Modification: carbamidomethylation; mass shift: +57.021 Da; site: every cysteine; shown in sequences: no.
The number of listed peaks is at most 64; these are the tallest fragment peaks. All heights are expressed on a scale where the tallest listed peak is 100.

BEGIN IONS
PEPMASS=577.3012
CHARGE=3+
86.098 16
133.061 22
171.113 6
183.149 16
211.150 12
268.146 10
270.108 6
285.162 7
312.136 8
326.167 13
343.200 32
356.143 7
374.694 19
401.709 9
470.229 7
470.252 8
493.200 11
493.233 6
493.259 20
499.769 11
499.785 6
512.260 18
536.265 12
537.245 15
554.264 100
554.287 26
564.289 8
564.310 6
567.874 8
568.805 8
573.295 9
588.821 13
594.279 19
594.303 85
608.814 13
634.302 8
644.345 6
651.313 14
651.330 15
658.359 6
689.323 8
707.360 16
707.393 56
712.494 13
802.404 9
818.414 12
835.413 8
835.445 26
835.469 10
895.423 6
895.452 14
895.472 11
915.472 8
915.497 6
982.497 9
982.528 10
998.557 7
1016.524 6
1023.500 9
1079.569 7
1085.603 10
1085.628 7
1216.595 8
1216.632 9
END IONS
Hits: {"QRPGDPPFQITFNGR": "99%"}
Elemental formula: C77H116N24O22; Error: +7.0 ppm; Share of listed intensity explained: 57%; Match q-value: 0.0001; Protein match: Prolyl endopeptidase FAP (FAP, Q12884); Position in protein: 174-188; Protein's organism: Homo sapiens; Residues whose order the peaks leave open: Q1-R2, P3-D5, F12-R15
Annotated peaks: 493.26 y4; 594.30 y5 +T; 707.39 y6 +I; 835.45 y7 +Q; 982.50 y8 +F; 1079.57 y9 +P; 588.82 y10^2 +P; 285.16 b2 +QR; 554.26 b5 +PGD; 651.31 b6 +P; 326.17 b6^2; 374.69 b7^2 +P; 895.45 b8 +F; 1023.50 b9 +Q; 512.26 b9^2; 568.81 b10^2 +I; 818.41 y7-NH3; 268.15 b2-NH3; 536.27 b5-H2O; 537.25 b5-NH3; 634.30 b6-NH3; 270.11 int(PGD); 343.20 int(QIT); 86.10 immonium L/I

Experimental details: The sample material stems from Homo sapiens. Proteolytic enzyme: trypsin. MS used: TripleTOF 5600.